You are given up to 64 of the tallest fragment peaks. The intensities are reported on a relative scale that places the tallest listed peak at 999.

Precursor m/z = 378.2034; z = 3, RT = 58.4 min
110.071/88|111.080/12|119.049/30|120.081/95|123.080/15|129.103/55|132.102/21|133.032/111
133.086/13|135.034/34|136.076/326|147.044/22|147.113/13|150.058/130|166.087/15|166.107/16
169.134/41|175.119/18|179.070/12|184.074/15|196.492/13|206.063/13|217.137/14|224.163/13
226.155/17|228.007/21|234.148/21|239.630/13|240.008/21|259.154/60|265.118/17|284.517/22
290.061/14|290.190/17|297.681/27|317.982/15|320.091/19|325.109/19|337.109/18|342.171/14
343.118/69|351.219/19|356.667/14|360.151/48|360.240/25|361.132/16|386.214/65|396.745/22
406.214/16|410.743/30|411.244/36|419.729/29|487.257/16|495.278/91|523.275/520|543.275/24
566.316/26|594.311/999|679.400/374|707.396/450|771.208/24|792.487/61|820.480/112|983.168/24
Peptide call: RTQHAILYM (near certain)
Bond coverage: 6 of 8
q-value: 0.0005
Taxon: Homo sapiens
Measured neutral mass: 1131.588 Da
Residues whose order the peaks leave open: R1-Q3
What each peak is: 150.058 [y1], 386.214 [b3], 523.275 [b4], 594.311 [b5], 707.396 [b6], 820.480 [b7], 410.743 [b7++], 495.278 [a4], 566.316 [a5], 679.400 [a6], 792.487 [a7], 110.071 [Imm-H], 136.076 [Imm-Y]

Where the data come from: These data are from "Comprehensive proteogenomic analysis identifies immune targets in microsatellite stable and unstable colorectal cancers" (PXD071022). The sample is from Homo sapiens. Conditions of this sample: material: primary tumor tissue (colon); clinical group: gastrointestinal stromal tumor; extract: HLA class I peptides (W6/32 immunoprecipitation). Take into account that no protease digestion was applied to these peptides. What were the spectra measured on? Orbitrap Ascend.